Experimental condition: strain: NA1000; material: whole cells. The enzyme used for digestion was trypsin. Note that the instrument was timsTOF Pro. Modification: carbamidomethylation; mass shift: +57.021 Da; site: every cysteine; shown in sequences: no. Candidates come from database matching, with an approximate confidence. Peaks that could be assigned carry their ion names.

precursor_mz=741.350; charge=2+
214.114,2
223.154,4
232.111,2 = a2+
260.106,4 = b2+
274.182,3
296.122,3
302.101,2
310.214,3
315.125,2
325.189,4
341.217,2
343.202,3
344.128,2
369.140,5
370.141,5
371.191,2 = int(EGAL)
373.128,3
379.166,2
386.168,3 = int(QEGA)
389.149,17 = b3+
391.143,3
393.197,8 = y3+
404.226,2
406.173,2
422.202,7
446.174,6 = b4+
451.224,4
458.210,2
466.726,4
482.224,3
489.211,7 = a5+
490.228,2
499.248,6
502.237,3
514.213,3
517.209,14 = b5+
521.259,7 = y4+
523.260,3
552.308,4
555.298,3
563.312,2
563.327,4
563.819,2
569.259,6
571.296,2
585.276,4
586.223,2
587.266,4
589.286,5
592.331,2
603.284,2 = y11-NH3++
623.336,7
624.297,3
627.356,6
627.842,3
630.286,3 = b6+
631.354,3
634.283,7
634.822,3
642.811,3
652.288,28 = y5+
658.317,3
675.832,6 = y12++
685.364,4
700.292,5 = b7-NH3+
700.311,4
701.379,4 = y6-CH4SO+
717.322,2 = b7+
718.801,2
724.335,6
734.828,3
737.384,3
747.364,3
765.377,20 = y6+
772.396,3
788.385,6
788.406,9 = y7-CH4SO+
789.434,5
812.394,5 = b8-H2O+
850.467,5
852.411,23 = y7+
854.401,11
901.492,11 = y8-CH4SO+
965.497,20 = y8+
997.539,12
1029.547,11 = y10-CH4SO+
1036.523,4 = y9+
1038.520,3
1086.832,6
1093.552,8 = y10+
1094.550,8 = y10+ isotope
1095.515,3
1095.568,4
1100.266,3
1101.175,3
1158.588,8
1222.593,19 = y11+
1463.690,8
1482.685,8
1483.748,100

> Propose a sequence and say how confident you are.
MQEGALSLMQM(+15.99)AR (very strong)

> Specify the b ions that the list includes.
b2, b3, b4, b5, b6 and b7.